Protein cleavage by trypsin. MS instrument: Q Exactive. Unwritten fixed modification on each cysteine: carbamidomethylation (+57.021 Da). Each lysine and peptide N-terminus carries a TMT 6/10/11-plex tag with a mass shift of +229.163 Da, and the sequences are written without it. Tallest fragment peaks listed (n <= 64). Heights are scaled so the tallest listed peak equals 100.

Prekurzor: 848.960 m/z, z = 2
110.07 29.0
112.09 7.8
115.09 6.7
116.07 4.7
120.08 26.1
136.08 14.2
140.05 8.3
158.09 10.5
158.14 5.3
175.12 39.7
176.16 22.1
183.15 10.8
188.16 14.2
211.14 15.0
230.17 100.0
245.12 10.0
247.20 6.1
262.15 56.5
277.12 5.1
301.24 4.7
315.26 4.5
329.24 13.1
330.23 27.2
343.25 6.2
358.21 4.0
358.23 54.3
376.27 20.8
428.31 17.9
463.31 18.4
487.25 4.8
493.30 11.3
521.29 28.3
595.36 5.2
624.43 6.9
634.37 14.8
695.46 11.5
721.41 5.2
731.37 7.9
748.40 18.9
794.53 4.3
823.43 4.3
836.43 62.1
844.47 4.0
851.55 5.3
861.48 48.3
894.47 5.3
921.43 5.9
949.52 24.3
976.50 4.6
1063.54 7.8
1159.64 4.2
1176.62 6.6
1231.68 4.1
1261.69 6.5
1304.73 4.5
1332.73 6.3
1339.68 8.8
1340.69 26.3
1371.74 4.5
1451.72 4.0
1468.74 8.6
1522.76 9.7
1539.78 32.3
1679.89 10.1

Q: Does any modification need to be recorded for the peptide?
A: Negative.

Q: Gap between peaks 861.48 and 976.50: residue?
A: Gap: 115.02 | Match: aspartate (D) | Residue mass: 115.03

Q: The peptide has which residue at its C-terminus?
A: Arginine [R].

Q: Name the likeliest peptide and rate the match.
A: QYLSDIPLFESR
Confidence: 0.99
Next best: none close

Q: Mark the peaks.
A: {"imm(R-NH3)": 112.09, "imm(F)": 120.08, "imm(Y)": 136.08, "y1-NH3": 158.09, "y1": 175.12, "internal IP-CO": 183.15, "internal IP": 211.14, "whole tag": 230.17, "y2-NH3": 245.12, "y2": 262.15, "internal FE": 277.12, "a1": 330.23, "internal PLF": 358.21, "b1": 358.23, "internal PLFE": 487.25, "a2": 493.30, "b2": 521.29, "b3": 634.37, "b4": 721.41, "y6-NH3": 731.37, "y6": 748.40, "b5": 836.43, "y7": 861.48, "b6": 949.52, "y8": 976.50, "y9": 1063.54, "b8": 1159.64, "y10": 1176.62, "y11": 1339.68}

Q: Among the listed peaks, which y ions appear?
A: y1, y2, y6, y7, y8, y9, y10 and y11.

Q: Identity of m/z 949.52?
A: m/z 949.52 represents b6, namely the first 6 residues (QYLSDI), charge 1+.

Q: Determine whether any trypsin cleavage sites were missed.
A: Zero.

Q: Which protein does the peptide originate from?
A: Steroid 21-hydroxylase (NEMVEDRAFT_v1g204234, A7RYZ5), residues 151 to 162.